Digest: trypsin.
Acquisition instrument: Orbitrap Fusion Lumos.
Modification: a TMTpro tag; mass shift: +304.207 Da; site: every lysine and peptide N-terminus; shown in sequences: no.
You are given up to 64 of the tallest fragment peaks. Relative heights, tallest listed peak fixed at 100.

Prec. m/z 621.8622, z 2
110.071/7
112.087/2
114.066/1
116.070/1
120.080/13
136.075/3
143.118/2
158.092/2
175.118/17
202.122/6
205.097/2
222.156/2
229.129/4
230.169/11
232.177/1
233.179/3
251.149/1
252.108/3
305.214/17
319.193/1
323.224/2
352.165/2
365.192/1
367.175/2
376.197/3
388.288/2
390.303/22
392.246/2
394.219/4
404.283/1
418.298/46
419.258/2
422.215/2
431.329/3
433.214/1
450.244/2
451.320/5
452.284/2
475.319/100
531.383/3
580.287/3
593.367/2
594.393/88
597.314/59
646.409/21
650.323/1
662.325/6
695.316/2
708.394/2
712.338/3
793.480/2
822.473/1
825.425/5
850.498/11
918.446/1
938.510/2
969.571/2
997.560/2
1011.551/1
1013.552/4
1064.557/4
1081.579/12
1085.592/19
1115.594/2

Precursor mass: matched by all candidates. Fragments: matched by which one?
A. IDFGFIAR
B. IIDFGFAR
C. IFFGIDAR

B.

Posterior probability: 99%
Identified fragments:
112.09  Imm-R-NH3
120.08  Imm-F
158.09  y1-NH3
175.12  y1
229.13  y2-NH3
305.21  cleaved tag
352.17  int. FGF
376.20  y3-NH3
390.30  a1
418.30  b1
433.21  y4-NH3
450.24  y4
531.38  b2
580.29  y5-NH3
597.31  y5
646.41  b3
695.32  y6-NH3
712.34  y6
793.48  b4
825.43  y7
850.50  b5
969.57  a6
997.56  b6